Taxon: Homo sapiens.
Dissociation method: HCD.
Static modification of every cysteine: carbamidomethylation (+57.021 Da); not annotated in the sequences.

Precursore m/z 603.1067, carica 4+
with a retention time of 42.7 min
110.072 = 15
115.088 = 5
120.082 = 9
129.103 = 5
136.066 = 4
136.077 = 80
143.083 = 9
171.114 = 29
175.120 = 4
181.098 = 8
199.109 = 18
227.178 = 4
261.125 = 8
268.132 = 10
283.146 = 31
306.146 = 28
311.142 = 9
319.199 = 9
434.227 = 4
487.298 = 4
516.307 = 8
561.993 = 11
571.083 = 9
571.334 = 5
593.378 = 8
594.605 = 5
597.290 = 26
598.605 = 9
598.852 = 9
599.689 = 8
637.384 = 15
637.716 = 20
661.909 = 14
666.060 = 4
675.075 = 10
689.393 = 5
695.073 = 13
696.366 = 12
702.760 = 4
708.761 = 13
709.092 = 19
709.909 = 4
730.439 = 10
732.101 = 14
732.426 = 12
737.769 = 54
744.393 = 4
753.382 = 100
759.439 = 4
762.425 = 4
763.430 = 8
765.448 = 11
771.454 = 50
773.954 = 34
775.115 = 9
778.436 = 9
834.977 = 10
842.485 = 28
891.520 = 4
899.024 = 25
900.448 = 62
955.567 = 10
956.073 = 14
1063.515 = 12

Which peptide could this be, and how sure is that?
PTSTIILHSHHLQISRATLRK (99%)

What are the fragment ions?
y19^3+ at 737.769 | y20^3+ at 771.454 | y13^2+ at 773.954 | a2 at 171.114 | y14^2+ at 842.485 | y15^2+ at 899.024 | y16^3+ isotope at 637.716 | y18^3+ isotope at 709.092 | b2 at 199.109 | y16^3+ at 637.384 | Imm-H at 110.072 | y16^2+ isotope at 956.073 | y11^2+ at 661.909 | y18^3+ at 708.761 | y14^3+ at 561.993 | y13-NH3^2+ at 765.448 | y16^2+ at 955.567 | y12^2+ at 730.439 | b3-H2O at 268.132 | y17^3+ at 675.075 | precursor-NH3^4+ at 598.852 | precursor-H2O^4+ at 598.605 | y10^2+ at 593.378 | b2-H2O at 181.098 | y15^3+ at 599.689 | y13^3+ at 516.307 | y1-H2O at 129.103 | y12^3+ at 487.298 | int II at 227.178

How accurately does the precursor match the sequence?
The calculated m/z equals 603.1014; accordingly, the error equals +8.8 ppm.